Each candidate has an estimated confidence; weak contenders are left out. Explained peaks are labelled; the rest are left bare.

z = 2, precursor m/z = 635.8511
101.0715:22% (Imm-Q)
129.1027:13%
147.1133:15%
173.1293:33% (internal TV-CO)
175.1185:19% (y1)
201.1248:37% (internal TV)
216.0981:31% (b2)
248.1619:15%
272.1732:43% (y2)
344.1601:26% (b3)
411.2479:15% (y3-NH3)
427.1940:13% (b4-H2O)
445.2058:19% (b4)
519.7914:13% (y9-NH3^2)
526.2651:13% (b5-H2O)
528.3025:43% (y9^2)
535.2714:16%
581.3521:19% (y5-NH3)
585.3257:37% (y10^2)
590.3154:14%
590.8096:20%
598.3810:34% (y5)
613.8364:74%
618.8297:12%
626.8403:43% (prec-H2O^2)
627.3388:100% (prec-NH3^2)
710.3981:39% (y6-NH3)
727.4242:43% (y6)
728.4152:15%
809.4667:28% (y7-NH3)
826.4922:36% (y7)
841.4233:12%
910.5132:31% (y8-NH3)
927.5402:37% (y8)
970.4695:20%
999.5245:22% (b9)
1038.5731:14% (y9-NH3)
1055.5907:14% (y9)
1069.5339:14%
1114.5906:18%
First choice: TNQTVEAVRPR (0.99)
Elemental formula: C52H91N19O18
Monoisotopic mass: 1269.6789 Da
Bonds covered: 8 of 10
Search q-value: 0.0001
Protein: 3'-phosphate/5'-hydroxy nucleic acid ligase (SAMN02745219_00991, A0A1M6DNX5)

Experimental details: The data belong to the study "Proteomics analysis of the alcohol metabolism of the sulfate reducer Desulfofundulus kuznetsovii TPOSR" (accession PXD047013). Biological source: Desulfofundulus sp. TPOSR. Conditions of this sample: strain: TPOSR (DSM 110707); genome: GCF_011393055.1; material: cells; treatment: lactate (20 mM) as electron donor; time: mid-exponential phase. Proteins were cut into peptides with trypsin. MS2 spectra: HCD, acquired on Orbitrap Exploris 480.